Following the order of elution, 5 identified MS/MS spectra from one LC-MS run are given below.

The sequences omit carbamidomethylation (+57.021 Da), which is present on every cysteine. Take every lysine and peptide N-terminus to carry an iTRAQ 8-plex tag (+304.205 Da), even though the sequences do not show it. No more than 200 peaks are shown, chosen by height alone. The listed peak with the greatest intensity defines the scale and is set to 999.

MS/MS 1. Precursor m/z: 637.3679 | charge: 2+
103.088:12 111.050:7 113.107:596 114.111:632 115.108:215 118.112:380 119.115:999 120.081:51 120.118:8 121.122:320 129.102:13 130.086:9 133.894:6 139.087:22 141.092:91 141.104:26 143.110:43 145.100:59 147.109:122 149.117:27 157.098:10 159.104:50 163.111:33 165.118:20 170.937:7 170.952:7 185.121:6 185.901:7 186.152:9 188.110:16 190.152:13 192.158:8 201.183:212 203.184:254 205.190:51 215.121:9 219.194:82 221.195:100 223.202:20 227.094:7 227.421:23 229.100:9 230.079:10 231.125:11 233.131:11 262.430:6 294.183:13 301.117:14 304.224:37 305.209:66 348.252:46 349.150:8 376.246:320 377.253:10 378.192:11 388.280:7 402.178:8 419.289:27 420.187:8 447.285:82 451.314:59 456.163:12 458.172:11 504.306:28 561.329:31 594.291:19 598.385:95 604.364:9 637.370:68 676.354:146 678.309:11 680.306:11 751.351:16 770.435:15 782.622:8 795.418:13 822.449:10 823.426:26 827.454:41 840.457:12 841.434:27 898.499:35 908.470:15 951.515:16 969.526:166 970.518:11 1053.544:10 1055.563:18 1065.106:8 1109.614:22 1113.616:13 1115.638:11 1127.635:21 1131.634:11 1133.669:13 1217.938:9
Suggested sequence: AAGGDFK
Reliability: 98%
Molecular formula: C43[13C]14H92N14[15N]2O16
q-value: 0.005
Peptide ends: one end was not made by the enzyme
Peak assignments: 451.314 y1+ | 598.385 y2+ | 770.435 y4+ | 827.454 y5+ | 898.499 y6+ | 376.246 b1+ | 447.285 b2+ | 504.306 b3+ | 561.329 b4+ | 676.354 b5+ | 823.426 b6+ | 348.252 a1+ | 419.289 a2+ | 637.370 prec++ | 230.079 int. GGD | 305.209 intact tag | 113.107 tag reporter | 114.111 tag reporter | 115.108 tag reporter | 118.112 tag reporter | 119.115 tag reporter | 120.118 tag reporter | 121.122 tag reporter | 377.253 b1+ M+1

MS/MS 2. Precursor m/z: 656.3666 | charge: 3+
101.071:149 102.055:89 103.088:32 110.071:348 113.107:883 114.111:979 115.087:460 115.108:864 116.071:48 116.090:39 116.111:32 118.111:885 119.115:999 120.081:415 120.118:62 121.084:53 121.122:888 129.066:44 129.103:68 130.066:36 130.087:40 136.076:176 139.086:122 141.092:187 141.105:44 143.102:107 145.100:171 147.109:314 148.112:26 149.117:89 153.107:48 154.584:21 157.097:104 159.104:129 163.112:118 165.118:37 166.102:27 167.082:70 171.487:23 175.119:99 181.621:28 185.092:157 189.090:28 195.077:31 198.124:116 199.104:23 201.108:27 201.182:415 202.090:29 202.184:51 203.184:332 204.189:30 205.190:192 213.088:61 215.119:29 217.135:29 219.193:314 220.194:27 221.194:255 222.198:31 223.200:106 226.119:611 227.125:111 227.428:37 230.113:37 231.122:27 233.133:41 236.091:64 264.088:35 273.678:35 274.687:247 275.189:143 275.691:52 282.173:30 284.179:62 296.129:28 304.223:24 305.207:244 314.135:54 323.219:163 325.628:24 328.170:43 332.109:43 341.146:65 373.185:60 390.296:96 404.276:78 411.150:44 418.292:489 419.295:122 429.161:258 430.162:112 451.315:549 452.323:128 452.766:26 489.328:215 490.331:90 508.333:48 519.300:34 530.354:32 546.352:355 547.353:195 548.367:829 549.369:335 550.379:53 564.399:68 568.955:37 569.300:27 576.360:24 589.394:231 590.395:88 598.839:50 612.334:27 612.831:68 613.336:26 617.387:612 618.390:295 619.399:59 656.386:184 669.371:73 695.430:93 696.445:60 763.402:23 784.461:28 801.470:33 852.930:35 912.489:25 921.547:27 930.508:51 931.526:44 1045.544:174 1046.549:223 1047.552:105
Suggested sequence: LAGAPSEDPQFPK picked at isotope +2
Reliability: 98%
Molecular formula: C75[13C]14H141N21[15N]2O26
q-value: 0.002
Peak assignments: 451.315 y1+ | 548.367 y2+ | 274.687 y2++ | 695.430 y3+ | 418.292 b1+ | 489.328 b2+ | 546.352 b3+ | 617.387 b4+ | 801.470 b6+ | 930.508 b7+ | 1045.544 b8+ | 530.354 y2-H2O+ | 390.296 a1+ | 589.394 a4+ | 226.119 int. GAP | 373.185 int. PQF | 429.161 int. PSED | 101.071 imm Q | 102.055 imm E | 305.207 intact tag | 113.107 tag reporter | 114.111 tag reporter | 115.108 tag reporter | 116.111 tag reporter | 118.111 tag reporter | 119.115 tag reporter | 120.118 tag reporter | 121.122 tag reporter | 227.125 int. GAP M+1 | 275.189 y2++ M+1 | 275.691 y2++ M+2 | 419.295 b1+ M+1 | 430.162 int. PSED M+1 | 490.331 b2+ M+1 | 547.353 b3+ M+1 | 549.369 y2+ M+1 | 590.395 a4+ M+1 | 618.390 b4+ M+1 | 1046.549 b8+ M+1 | 1047.552 b8+ M+2

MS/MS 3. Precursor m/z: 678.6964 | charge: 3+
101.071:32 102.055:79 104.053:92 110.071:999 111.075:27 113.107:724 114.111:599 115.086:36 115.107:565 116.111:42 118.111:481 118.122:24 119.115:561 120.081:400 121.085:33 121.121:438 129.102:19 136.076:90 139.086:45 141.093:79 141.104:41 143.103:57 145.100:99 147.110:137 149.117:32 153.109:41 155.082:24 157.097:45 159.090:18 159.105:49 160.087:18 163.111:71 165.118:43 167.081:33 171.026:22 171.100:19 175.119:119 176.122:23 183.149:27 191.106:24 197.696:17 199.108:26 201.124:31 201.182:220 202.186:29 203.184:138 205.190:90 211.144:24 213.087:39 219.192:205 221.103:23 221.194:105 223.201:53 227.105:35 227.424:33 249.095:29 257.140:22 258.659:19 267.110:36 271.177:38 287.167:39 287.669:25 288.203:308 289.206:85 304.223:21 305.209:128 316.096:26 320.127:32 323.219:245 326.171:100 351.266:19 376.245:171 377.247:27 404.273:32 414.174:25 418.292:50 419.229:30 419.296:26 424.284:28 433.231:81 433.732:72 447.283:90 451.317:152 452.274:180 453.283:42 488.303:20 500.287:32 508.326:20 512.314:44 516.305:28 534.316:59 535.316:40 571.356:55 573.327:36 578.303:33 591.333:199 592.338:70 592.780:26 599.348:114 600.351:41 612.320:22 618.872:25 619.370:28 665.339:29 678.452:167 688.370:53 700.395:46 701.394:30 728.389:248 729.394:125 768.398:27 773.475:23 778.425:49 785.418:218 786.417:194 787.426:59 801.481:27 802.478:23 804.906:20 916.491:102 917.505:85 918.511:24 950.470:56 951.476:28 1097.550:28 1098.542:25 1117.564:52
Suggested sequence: AASGPLDMSLPSTPDIR picked at isotope +2
Reliability: 99%
Molecular formula: C80[13C]7H146N23[15N]O29S
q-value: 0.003
Peak assignments: 175.119 y1+ | 288.203 y2+ | 500.287 y4+ | 688.370 y6+ | 785.418 y7+ | 376.245 b1+ | 447.283 b2+ | 534.316 b3+ | 591.333 b4+ | 801.481 b6+ | 916.491 b7+ | 271.177 y2-NH3+ | 768.398 y7-NH3+ | 516.305 b3-H2O+ | 573.327 b4-H2O+ | 326.171 int. PLD | 104.053 imm M | 113.107 tag reporter | 114.111 tag reporter | 115.107 tag reporter | 116.111 tag reporter | 118.111 tag reporter | 118.122 tag reporter | 119.115 tag reporter | 121.121 tag reporter | 176.122 y1+ M+1 | 289.206 y2+ M+1 | 377.247 b1+ M+1 | 535.316 b3+ M+1 | 592.338 b4+ M+1 | 786.417 y7+ M+1 | 787.426 y7+ M+2 | 802.478 b6+ M+1

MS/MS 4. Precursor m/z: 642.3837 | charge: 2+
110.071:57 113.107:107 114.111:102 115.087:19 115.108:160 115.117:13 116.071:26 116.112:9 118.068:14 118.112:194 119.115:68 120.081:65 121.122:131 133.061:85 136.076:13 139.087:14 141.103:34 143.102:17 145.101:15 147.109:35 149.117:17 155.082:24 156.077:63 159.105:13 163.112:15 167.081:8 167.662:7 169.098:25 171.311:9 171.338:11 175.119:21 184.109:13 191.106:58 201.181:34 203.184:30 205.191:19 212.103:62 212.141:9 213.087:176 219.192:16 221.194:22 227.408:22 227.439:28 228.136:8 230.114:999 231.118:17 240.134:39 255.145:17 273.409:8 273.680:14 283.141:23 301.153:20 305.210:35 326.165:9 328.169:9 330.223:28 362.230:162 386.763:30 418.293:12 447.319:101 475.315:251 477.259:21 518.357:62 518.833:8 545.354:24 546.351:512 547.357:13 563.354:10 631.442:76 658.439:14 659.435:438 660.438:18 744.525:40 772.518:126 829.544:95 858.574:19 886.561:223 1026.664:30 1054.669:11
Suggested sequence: GLALLGGPAPN
Reliability: 99%
Molecular formula: C51[13C]7H98N15[15N]O16
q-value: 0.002
Peptide ends: one end was not made by the enzyme
Peak assignments: 133.061 y1+ | 230.114 y2+ | 301.153 y3+ | 362.230 b1+ | 475.315 b2+ | 546.351 b3+ | 659.435 b4+ | 772.518 b5+ | 829.544 b6+ | 886.561 b7+ | 1054.669 b9+ | 212.103 y2-H2O+ | 213.087 y2-NH3+ | 447.319 a2+ | 518.357 a3+ | 631.442 a4+ | 744.525 a5+ | 141.103 int. PA-CO | 155.082 int. GP | 169.098 int. PA | 305.210 intact tag | 113.107 tag reporter | 114.111 tag reporter | 115.108 tag reporter | 115.117 tag reporter | 116.112 tag reporter | 118.112 tag reporter | 119.115 tag reporter | 121.122 tag reporter | 231.118 y2+ M+1 | 547.357 b3+ M+1 | 660.438 b4+ M+1

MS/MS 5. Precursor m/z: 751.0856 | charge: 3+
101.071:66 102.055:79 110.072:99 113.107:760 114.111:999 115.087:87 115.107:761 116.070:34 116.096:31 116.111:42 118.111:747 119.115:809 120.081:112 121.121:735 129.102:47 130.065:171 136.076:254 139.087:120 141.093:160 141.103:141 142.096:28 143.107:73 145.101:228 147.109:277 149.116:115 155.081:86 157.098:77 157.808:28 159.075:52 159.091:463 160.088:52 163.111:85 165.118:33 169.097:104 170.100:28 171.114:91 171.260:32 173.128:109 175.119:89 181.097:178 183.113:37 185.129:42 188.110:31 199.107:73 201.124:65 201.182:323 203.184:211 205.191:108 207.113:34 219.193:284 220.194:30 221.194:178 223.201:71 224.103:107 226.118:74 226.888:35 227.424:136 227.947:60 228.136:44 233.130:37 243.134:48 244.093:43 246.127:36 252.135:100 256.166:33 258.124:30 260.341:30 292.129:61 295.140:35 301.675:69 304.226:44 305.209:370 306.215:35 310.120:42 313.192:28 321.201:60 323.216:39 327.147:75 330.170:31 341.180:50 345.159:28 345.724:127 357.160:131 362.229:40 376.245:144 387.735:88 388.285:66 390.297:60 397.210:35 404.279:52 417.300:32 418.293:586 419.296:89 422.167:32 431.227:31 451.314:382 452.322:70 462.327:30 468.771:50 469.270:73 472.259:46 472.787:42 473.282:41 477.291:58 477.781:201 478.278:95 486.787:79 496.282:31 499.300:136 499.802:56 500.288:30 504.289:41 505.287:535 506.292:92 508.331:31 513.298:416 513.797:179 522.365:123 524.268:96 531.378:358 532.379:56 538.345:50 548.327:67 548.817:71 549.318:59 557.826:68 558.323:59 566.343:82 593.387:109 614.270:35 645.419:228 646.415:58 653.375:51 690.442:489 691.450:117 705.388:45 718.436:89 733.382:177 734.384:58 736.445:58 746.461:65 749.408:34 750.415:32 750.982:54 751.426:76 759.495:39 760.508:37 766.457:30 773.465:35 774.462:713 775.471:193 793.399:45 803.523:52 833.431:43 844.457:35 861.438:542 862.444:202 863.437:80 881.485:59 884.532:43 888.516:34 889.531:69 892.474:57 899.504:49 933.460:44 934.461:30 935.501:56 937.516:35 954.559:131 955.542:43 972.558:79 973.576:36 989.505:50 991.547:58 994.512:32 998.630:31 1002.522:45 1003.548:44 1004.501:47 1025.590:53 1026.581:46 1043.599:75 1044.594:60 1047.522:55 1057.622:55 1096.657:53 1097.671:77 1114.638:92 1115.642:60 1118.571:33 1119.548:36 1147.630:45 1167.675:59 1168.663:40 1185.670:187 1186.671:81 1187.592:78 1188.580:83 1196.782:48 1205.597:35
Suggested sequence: AEPMQWASLELPAAK picked at isotope +1
Reliability: 99%
Molecular formula: C88[13C]14H164N24[15N]2O28S
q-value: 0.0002
Peak assignments: 451.314 y1+ | 593.387 y3+ | 690.442 y4+ | 345.724 y4++ | 803.523 y5+ | 376.245 b1+ | 505.287 b2+ | 733.382 b4+ | 861.438 b5+ | 1047.522 b6+ | 1205.597 b8+ | 1187.592 b8-H2O+ | 477.291 a2+ | 705.388 a4+ | 614.270 int. PMQWA | 101.071 imm Q | 102.055 imm E | 159.091 imm W | 305.209 intact tag | 113.107 tag reporter | 114.111 tag reporter | 115.107 tag reporter | 116.111 tag reporter | 118.111 tag reporter | 119.115 tag reporter | 121.121 tag reporter | 306.215 intact tag M+1 | 506.292 b2+ M+1 | 691.450 y4+ M+1 | 734.384 b4+ M+1 | 862.444 b5+ M+1

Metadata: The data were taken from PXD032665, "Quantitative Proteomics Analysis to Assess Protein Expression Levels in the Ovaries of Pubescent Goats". The sample originates from Capra hircus. Recorded for this sample: strain: Anhui white goat; material: ovary; itraq mix: prepubertal and pubertal ovaries. Enzyme used for proteolysis: trypsin. Acquisition instrument: Q Exactive HF.